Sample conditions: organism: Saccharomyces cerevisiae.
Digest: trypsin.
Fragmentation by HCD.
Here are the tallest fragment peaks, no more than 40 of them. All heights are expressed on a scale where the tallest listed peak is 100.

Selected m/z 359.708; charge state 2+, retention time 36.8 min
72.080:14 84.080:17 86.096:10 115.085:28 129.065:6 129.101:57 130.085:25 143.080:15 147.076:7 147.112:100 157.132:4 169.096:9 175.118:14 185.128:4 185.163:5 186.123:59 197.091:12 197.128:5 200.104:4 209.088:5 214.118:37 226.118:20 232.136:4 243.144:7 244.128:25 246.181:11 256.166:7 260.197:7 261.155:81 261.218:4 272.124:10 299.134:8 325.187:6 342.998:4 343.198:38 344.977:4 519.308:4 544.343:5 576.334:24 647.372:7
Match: AAGASTLK (98%)
Mods: none
Molecular formula: C30H55N9O11
Matched intensity: 42%
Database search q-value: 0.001
Measured neutral mass: 717.401 Da
Order not shown by the fragments: A4-T6
Fragment matches: 147.112 -> y(1), 129.101 -> y(1)-H2O, 115.085 -> a(2), 130.085 -> y(1)-NH3, 576.334 -> y(6), 84.080 -> K-NH3 immonium, 143.080 -> b(2), 86.096 -> L/I immonium, 647.372 -> y(7), 260.197 -> y(2), 200.104 -> b(3), 519.308 -> y(5)